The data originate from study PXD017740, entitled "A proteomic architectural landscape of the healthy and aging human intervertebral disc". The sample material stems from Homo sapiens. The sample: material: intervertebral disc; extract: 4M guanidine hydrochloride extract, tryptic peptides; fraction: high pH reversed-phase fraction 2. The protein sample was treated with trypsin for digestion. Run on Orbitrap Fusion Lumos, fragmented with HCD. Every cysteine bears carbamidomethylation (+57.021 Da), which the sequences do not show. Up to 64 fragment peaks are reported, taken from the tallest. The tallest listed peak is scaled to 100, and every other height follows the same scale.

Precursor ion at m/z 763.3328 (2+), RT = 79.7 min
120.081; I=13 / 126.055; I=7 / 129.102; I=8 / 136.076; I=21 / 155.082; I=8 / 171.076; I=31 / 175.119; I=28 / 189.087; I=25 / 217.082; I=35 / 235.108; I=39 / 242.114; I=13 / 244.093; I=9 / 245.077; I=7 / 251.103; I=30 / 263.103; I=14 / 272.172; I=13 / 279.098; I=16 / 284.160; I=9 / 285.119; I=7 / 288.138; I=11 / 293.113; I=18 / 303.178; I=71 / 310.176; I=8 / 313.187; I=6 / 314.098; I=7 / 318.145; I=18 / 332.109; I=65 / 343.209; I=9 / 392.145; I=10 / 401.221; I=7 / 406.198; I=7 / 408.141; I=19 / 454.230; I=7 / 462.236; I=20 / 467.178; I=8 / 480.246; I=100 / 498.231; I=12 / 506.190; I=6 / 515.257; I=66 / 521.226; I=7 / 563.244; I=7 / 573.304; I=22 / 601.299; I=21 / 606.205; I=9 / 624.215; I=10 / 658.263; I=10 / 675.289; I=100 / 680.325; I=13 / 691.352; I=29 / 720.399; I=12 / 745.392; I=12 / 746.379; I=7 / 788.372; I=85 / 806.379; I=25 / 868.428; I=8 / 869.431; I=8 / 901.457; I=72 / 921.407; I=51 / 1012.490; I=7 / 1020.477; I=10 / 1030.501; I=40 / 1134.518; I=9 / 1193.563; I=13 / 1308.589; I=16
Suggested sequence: DFENVDN[+0.9840]SNFAPR
Estimated probability: 98%
Modifications: deamidation on N7
Elemental formula: C65H92N18O25
Precursor mass error: +1.9 ppm
Matched intensity: 24%
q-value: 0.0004
Protein match: Xylosyltransferase 1 (XYLT1, Q86Y38)
Residues: 159-171
Order taken from the database: D1-F2, S8-F10
Fragment assignments: 120.081 immonium F, 175.119 y1, 235.108 a2, 263.103 b2, 272.172 y2, 343.209 y3, 392.145 b3, 506.190 b4, 691.352 y6, 788.372 y7-H2O, 806.379 y7, 921.407 y8, 1020.477 y9, 1134.518 y10